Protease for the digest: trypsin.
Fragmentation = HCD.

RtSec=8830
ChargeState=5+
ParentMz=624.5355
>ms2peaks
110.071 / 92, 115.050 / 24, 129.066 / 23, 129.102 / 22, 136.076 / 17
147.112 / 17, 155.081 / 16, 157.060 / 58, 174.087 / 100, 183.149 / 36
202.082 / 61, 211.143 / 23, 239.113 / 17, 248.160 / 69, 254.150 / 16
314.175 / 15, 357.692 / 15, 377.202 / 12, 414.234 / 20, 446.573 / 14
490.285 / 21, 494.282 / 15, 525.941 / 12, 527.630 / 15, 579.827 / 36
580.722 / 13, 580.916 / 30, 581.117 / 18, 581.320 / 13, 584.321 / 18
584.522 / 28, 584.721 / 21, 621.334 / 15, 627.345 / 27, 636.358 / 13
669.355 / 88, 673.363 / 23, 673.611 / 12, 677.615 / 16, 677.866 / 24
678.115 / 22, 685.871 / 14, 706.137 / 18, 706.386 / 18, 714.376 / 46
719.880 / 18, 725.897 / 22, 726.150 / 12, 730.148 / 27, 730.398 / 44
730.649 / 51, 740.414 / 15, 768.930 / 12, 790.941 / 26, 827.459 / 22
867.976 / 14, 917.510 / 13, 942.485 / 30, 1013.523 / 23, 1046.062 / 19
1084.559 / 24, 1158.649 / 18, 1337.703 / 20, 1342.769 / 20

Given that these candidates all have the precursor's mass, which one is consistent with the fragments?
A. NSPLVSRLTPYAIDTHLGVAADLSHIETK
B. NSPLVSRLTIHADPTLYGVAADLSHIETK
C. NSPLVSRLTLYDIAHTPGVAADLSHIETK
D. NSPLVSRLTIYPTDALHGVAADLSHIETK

Option C.

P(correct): 99%
Fragment annotation:
  110.071 H immonium
  129.102 y1-H2O
  136.076 Y immonium
  147.112 y1
  155.081 PG internal
  174.087 a2
  183.149 PL-CO internal
  202.082 b2
  211.143 PL internal
  239.113 HT internal
  248.160 y2
  254.150 PGV internal
  314.175 y5++
  357.692 y6++
  377.202 y3
  414.234 y7++
  446.573 y13+++
  490.285 y4
  525.941 y15+++
  584.321 y27^5
  584.522 y27^5 M+1
  584.721 y27^5 M+2
  627.345 y5
  669.355 y13++
  714.376 y6
  719.880 y14++
  827.459 y7
  942.485 y8
  1013.523 y9
  1084.559 y10
  1337.703 y13